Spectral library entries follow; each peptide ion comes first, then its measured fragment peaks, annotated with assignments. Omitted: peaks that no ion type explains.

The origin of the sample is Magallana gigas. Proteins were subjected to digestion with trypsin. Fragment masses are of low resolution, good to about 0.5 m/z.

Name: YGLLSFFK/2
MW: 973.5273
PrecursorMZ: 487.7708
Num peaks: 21
147.1 3 y1
193.1 4 a2
221.1 33 b2
294.2 6 y2
306.2 3 a3
334.3 43 b3
378.0 11 y6(2+)
419.3 16 a4
441.3 12 y3
442.3 4 y3 13C
447.3 18 b4
448.3 5 b4 13C
528.3 79 y4
529.3 19 y4 13C
641.4 100 y5
642.4 32 y5 13C
754.5 64 y6
755.5 21 y6 13C
811.5 42 y7
812.5 17 y7 13C
828.5 4 b7
Conf.: very strong, 99%

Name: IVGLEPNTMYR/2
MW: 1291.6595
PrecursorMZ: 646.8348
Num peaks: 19
213.2 5 b2
270.3 8 b3
355.4 11 a4
383.3 7 b4
484.3 10 a5
494.4 3 b5-18
512.3 30 b5
513.2 6 b5 13C
540.8 16 y9(2+)
590.2 10 y10(2+)
609.5 3 b6
705.5 4 b7-18
781.4 100 y6
782.4 34 y6 13C
910.4 45 y7
911.4 15 y7 13C
1023.5 5 y8
1080.5 48 y9
1081.5 21 y9 13C
Conf.: very strong, 99%